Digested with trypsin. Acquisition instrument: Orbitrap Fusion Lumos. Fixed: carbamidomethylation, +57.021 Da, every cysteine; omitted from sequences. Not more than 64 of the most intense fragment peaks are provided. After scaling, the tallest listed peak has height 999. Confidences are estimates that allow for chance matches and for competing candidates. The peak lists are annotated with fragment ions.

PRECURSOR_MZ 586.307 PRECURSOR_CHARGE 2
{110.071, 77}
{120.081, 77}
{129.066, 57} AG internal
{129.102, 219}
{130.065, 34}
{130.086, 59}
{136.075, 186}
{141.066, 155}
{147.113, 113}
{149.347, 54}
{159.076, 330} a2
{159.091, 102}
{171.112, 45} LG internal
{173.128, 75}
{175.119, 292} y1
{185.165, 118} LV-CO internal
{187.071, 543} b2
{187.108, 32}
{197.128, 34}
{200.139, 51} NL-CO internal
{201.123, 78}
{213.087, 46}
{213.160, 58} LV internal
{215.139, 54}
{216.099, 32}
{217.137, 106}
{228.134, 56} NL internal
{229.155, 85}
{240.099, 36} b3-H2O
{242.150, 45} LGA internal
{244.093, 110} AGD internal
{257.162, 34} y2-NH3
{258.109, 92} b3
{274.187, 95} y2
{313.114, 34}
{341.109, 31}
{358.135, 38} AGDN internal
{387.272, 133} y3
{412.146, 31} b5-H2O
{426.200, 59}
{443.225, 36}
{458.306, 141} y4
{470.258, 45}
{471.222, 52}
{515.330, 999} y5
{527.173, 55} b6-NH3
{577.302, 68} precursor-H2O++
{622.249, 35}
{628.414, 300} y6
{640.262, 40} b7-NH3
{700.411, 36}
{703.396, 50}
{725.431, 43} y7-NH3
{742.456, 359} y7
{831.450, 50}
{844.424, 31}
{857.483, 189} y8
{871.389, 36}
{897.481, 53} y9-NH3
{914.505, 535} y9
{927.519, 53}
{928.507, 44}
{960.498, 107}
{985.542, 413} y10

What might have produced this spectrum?
GEAGDNLGALVR, probability 99%